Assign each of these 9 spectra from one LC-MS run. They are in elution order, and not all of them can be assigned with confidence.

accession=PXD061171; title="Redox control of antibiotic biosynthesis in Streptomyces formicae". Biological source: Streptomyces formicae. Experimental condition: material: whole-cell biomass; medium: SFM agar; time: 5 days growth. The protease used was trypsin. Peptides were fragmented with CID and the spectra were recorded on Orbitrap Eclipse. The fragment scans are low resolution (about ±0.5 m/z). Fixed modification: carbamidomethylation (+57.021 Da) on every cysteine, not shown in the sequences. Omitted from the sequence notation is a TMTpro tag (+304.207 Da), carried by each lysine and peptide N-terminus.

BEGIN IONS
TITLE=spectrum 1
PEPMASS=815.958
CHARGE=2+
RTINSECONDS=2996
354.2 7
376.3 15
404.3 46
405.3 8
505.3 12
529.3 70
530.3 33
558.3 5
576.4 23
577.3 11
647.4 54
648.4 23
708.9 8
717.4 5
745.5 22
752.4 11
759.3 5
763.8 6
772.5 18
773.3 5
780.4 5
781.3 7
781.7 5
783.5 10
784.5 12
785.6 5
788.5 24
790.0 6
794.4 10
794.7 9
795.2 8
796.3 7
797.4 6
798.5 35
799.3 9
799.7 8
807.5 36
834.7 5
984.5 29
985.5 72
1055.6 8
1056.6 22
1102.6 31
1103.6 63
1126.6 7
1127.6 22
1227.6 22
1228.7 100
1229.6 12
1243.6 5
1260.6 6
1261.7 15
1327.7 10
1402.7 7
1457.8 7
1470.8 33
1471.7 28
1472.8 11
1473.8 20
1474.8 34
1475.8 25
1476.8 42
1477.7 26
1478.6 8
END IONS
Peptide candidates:
* VTAAPATADSAPVR (0.90)
Elemental formula: C64[13C]7H120N18[15N]2O23
Peak labels:
354.2,y3-NH3
376.3,a1
404.3,b1
405.3,b1 13C
505.3,b2
529.3,y5
530.3,y5 13C
558.3,b3-H2O
576.4,b3
577.3,b3 13C
647.4,b4
648.4,b4 13C
984.5,y10
1055.6,y11
1102.6,b9
1126.6,y12
1227.6,y13
1243.6,b11-NH3
1260.6,b11

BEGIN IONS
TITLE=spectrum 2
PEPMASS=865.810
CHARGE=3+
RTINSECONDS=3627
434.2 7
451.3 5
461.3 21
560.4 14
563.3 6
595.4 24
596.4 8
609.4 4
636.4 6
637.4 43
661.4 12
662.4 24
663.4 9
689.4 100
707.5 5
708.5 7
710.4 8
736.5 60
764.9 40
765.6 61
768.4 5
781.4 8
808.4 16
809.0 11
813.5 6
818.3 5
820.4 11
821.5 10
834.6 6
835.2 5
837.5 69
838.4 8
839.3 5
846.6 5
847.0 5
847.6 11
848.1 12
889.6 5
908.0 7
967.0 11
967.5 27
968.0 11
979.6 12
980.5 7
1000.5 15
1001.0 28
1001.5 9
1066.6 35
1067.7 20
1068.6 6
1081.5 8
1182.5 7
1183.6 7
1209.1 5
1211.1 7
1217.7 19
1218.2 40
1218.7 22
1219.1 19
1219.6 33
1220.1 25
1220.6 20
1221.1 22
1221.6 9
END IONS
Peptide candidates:
* EIN(deam)GVKYDSPTADGSK picked at isotope +1 (0.90)
Elemental formula: C95[13C]21H187N21[15N]6O38
Peak labels:
434.2,b1
451.3,y1
595.4,y3
596.4,y3 13C
662.4,b3
663.4,b3 13C
707.5,b7++
710.4,y4
764.9,b8++
781.4,y5
808.4,b9++
818.3,b5
848.1,b10-H2O++
967.5,y13++
979.6,y7
980.5,y7 13C
1001.0,b13++
1066.6,y8
1067.7,y8 13C

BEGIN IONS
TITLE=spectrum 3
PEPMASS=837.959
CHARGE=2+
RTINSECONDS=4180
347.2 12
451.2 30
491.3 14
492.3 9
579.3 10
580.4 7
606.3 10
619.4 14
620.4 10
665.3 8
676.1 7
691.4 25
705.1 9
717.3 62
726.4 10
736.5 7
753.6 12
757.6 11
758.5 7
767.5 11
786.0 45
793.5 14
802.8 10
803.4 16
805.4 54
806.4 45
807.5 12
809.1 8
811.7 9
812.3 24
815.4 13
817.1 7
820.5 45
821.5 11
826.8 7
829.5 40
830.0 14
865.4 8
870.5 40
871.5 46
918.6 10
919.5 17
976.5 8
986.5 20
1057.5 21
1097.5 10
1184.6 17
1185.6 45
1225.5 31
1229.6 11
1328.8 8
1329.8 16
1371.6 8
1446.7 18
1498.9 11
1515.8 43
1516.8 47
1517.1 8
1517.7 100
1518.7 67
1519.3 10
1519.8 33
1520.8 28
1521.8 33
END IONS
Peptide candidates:
* WGAADGSFGAK (0.70)
Peak labels:
451.2,y1
491.3,b1
579.3,y3
619.4,b3
726.4,y4
805.4,b5
870.5,y6
1184.6,y10

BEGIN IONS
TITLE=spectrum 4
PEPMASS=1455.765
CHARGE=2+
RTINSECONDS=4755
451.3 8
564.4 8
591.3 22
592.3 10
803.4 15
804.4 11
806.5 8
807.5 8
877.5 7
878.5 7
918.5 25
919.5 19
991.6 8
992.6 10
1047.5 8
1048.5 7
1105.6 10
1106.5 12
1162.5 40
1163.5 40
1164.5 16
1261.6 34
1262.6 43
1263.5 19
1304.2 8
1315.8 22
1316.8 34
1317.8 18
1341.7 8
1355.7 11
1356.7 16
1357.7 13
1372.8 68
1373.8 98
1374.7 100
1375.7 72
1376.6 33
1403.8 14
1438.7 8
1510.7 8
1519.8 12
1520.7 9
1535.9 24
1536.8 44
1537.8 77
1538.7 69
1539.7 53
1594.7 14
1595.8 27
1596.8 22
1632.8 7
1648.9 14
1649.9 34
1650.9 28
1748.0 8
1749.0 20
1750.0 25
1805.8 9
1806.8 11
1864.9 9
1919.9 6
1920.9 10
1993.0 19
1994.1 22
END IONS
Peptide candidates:
* TGQPDDEDVLYGPLNNANQLK picked at isotope +1 (0.70)
* TGQPDDEDVLYGPLN(deam)NANQLK (0.20)
A deamidated peptide is hard to tell from a heavier isotope of the unmodified one.
Peak labels (top candidate):
451.3,y1
564.4,y2
591.3,b3
592.3,b3 13C
803.4,b5
806.5,y4
877.5,y5
918.5,b6
919.5,b6 13C
991.6,y6
1047.5,b7
1105.6,y7
1162.5,b8
1261.6,b9
1315.8,y9
1355.7,y10-NH3
1356.7,b10-H2O
1372.8,y10
1374.7,b10
1375.7,b10 13C
1519.8,b11-H2O
1535.9,y11
1537.8,b11
1538.7,b11 13C
1594.7,b12
1648.9,y12
1748.0,y13

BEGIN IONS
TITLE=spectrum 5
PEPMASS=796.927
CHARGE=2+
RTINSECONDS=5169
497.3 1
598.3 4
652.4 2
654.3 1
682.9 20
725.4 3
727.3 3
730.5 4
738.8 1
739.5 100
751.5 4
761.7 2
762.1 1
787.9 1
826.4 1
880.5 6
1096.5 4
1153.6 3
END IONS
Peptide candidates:
* FTVVESEGPGGLP (0.90)
Elemental formula: C66[13C]7H114N14[15N]2O23
Peak labels:
652.4,b3
682.9,b11++
751.5,b4
880.5,b5
1096.5,b7
1153.6,b8

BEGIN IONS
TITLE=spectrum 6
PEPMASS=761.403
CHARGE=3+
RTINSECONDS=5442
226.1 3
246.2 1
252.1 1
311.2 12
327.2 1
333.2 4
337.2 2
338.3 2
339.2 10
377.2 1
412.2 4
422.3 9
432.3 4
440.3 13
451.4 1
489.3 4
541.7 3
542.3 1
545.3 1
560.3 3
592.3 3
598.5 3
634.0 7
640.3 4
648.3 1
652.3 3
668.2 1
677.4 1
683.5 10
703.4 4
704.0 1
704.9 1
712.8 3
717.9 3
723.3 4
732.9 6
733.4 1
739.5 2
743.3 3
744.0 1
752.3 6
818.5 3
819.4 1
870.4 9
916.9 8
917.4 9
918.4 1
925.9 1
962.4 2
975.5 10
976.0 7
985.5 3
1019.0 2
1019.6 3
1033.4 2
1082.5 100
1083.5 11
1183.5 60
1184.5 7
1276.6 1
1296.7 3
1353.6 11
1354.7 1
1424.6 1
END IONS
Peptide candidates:
* AGATFQDAEAVVDGTLVSAR (0.90)
Elemental formula: C92[13C]7H161N25[15N]2O34
Peak labels:
333.2,y3
432.3,y4
545.3,y5
634.0,b10++
683.5,b11++
703.4,y7
732.9,b12++
752.3,b5
818.5,y8
819.4,y8 13C
917.4,y9
918.4,y9 13C
975.5,b17++
1019.0,b18++

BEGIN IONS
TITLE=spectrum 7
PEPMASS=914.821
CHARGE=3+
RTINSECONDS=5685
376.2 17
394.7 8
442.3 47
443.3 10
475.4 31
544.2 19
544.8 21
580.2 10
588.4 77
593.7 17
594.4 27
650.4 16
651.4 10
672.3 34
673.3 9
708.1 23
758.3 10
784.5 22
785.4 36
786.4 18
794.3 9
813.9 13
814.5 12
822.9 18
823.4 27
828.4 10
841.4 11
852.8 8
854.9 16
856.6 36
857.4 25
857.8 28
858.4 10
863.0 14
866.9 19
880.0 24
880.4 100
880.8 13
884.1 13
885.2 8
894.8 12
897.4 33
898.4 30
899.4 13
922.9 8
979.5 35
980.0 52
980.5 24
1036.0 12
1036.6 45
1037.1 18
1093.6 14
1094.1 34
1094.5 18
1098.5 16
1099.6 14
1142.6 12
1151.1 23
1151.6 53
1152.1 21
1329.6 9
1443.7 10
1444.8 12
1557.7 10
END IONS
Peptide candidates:
* SSTAHLADVLDTESLLLDDPGLR (0.99)
Elemental formula: C112[13C]7H197N29[15N]2O42
Peak labels:
394.7,b5++
442.3,y4
443.3,y4 13C
544.2,b8++
580.2,b3
593.7,b9++
650.4,b10++
672.3,y6
673.3,y6 13C
708.1,b11++
758.3,b12++
785.4,y7
786.4,y7 13C
813.9,b13-H2O++
823.4,b13++
828.4,y15++
866.9,b14++
922.9,b15++
980.0,b16++
1036.6,b17++
1094.1,b18++
1098.5,y10
1151.1,b19++
1443.7,y13

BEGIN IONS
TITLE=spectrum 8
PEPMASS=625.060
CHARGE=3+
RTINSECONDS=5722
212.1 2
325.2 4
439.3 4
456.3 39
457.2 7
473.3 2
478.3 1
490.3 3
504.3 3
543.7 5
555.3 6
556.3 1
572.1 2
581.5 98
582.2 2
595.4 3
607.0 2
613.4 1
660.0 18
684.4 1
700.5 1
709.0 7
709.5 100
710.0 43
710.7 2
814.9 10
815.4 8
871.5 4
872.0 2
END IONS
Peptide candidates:
* IKEPLEVPNLL (0.99)
Elemental formula: C75[13C]14H151N15[15N]4O23
Peak labels:
439.3,y4-NH3
456.3,y4
457.2,y4 13C
490.3,b3++
555.3,y5
556.3,y5 13C
595.4,b5++
660.0,b6++
684.4,y6
709.5,b7++
814.9,b9++
871.5,b10++

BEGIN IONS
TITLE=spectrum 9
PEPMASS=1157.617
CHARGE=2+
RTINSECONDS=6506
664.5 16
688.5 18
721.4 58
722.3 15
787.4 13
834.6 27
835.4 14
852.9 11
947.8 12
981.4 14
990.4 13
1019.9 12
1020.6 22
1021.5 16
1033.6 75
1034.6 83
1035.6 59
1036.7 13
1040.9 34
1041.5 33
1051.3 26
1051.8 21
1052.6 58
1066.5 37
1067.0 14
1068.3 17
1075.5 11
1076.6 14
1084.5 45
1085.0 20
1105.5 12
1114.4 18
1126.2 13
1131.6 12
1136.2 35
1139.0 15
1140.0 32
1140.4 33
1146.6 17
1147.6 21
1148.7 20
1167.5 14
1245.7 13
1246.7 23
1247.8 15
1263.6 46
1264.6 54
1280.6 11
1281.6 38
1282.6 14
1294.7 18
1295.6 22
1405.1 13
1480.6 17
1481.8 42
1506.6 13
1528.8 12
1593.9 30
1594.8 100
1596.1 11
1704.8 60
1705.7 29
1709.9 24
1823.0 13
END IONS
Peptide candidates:
* STLDLWQDTYVLLTGER (0.85)
Elemental formula: C98[13C]7H165N23[15N]2O33
Peak labels:
688.5,y6
721.4,b4
722.3,b4 13C
787.4,y7
834.6,b5
835.4,b5 13C
1020.6,b6
1021.5,b6 13C
1051.3,y9
1131.6,b7-NH3
1245.7,b8-H2O
1246.7,b8-NH3
1247.8,b8-NH3 13C
1263.6,b8
1294.7,y11
1480.6,y12
1593.9,y13